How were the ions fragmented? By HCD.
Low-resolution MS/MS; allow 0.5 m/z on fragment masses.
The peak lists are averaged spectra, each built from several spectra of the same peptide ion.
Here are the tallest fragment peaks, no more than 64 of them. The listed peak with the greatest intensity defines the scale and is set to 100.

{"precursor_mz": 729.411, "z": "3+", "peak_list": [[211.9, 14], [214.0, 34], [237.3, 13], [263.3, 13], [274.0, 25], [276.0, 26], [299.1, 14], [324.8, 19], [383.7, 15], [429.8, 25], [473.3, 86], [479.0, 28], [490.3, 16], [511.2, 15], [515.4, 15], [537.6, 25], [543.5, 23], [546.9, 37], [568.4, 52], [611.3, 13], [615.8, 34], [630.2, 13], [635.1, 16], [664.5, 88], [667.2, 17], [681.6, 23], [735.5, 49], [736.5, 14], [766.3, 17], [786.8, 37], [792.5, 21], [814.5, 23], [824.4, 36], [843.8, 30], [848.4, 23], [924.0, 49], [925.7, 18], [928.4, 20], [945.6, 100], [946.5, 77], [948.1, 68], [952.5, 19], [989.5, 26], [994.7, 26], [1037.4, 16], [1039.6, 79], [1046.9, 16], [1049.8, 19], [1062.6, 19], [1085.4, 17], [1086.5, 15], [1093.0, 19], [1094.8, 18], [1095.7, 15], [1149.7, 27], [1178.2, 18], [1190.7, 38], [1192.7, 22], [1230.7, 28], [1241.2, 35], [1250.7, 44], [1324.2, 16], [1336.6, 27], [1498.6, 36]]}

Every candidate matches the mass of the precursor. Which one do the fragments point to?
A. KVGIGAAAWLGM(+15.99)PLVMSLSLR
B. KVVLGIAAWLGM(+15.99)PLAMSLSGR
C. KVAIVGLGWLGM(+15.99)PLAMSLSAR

(C)

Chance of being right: 99%
Peak labels: 473.3 is y9(2+) | 515.4 is y5-H2O | 546.9 is y10(2+) | 568.4 is b6 | 664.5 is y6 | 681.6 is b7 | 735.5 is y7 | 736.5 is y7 iso1 | 848.4 is y8 | 945.6 is y9 | 946.5 is y9 iso1 | 1094.8 is b11 | 1095.7 is b11 iso1 | 1149.7 is y11